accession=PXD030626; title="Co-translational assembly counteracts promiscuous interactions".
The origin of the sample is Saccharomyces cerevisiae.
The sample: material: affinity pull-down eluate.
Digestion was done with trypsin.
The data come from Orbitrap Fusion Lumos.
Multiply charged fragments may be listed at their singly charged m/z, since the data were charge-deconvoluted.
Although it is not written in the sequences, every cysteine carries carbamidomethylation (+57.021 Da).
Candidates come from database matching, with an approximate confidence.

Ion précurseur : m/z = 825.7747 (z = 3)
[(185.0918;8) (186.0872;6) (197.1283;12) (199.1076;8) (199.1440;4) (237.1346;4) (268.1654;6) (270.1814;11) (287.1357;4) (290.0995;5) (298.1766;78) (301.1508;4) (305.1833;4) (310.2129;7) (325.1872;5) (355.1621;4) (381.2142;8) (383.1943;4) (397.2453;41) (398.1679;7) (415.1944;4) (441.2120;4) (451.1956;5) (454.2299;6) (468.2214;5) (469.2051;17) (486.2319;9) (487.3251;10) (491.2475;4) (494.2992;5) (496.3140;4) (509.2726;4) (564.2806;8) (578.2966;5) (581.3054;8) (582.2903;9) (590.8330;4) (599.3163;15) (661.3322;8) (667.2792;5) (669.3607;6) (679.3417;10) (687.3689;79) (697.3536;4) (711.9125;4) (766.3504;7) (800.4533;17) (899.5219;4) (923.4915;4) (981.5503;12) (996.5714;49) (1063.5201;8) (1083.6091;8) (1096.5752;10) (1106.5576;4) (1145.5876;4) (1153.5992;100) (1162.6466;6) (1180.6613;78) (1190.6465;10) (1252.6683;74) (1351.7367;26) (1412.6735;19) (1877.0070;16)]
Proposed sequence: NATGAAIPVAGPSSTPSPVIPVADASK
Reliability: 0.99
Mods: none | Formula: C108H179N29O37 | Theoretical neutral mass: 2474.3017 Da | Share of listed intensity explained: 53% | Bonds covered: 14 of 26 | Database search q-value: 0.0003 | Residues whose order the peaks leave open: N1-A2, G4-A5, P8-G11, P12-T15, P21-V22, A23-D24, A25-K27
Identified fragments:
[(185.0918;8)[internal PS] (186.0872;6)[b2] (197.1283;12)[internal PV] (199.1076;8)[internal TP] (199.1440;4)[unknown] (237.1346;4)[unknown] (268.1654;6)[internal PVA] (270.1814;11)[unknown] (287.1357;4)[b3] (290.0995;5)[unknown] (298.1766;78)[unknown] (301.1508;4)[internal ATGA] (305.1833;4)[y3] (310.2129;7)[internal IPV] (325.1872;5)[internal PVAG] (355.1621;4)[unknown] (381.2142;8)[internal PSPV] (383.1943;4)[internal TPSP] (397.2453;41)[internal SPVI] (398.1679;7)[b5-NH3] (415.1944;4)[b5] (441.2120;4)[unknown] (451.1956;5)[unknown] (454.2299;6)[internal PVADA] (468.2214;5)[b6-H2O] (469.2051;17)[b6-NH3] (486.2319;9)[b6] (487.3251;10)[unknown] (491.2475;4)[y5] (494.2992;5)[internal PSPVI] (496.3140;4)[unknown] (509.2726;4)[internal PVAGPS] (564.2806;8)[unknown] (578.2966;5)[unknown] (581.3054;8)[b7-H2O] (582.2903;9)[b7-NH3] (590.8330;4)[y12^2+] (599.3163;15)[b7] (661.3322;8)[unknown] (667.2792;5)[unknown] (669.3607;6)[y7-H2O] (679.3417;10)[b8-NH3] (687.3689;79)[y7] (697.3536;4)[unknown] (711.9125;4)[unknown] (766.3504;7)[unknown] (800.4533;17)[y8] (899.5219;4)[y9] (923.4915;4)[b11] (981.5503;12)[unknown] (996.5714;49)[y10] (1063.5201;8)[unknown] (1083.6091;8)[y11] (1096.5752;10)[unknown] (1106.5576;4)[unknown] (1145.5876;4)[unknown] (1153.5992;100)[unknown] (1162.6466;6)[y12-H2O] (1180.6613;78)[y12] (1190.6465;10)[unknown] (1252.6683;74)[unknown] (1351.7367;26)[unknown] (1412.6735;19)[unknown] (1877.0070;16)[y20]]